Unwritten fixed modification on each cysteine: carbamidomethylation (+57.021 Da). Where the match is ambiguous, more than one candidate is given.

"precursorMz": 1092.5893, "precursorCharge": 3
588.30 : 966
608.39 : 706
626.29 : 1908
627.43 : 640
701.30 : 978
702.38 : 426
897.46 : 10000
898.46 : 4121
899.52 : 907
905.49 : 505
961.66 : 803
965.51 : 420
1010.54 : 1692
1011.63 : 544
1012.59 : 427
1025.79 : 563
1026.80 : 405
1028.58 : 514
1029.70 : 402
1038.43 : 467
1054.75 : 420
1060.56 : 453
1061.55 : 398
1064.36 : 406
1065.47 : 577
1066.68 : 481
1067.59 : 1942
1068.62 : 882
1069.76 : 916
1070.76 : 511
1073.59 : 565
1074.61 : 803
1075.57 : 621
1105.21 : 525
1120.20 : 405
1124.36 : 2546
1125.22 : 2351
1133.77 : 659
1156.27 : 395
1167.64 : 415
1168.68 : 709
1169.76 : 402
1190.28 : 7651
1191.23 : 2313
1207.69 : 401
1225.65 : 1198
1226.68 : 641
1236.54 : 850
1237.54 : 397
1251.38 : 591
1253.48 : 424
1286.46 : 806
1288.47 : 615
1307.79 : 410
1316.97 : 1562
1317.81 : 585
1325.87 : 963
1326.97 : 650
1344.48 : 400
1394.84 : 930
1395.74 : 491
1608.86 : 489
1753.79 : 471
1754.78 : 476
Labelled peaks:
588.30 y6+
701.30 y7+
897.46 y9+
1010.54 y10+
1067.59 y11+
1168.68 y12+
1225.65 y13+
1156.27 y24++
1325.87 y27++
626.29 b7+
965.51 b10+
1236.54 b13+
1608.86 b17+
961.66 b20++
1054.75 b22++
1105.21 b23++
1133.77 b24++
1190.28 b25++
1207.69 y13-H2O+
1394.84 y29-H2O++
608.39 b7-H2O+
627.43 b7+ isotope
702.38 y7+ isotope
898.46 y9+ isotope
1011.63 y10+ isotope
1068.62 y11+ isotope
1169.76 y12+ isotope
1226.68 y13+ isotope
1237.54 b13+ isotope
Best candidate: IVTGVGVPQ(+0.98)ITAVSDAVEALEGTGIPVIADGGIR (0.85)
Modified residues: deamidation on Q9; Chemical formula: C144H243N37O49; Intensity explained: 63%; Bonds covered: 12 of 33; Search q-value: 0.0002; Observed mass: 3274.746 Da

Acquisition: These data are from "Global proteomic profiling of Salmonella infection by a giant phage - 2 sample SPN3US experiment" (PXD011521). Proteins were digested with trypsin. The instrument in this experiment was LTQ Orbitrap Velos. MS2 resolution: low (0.5 m/z tolerance).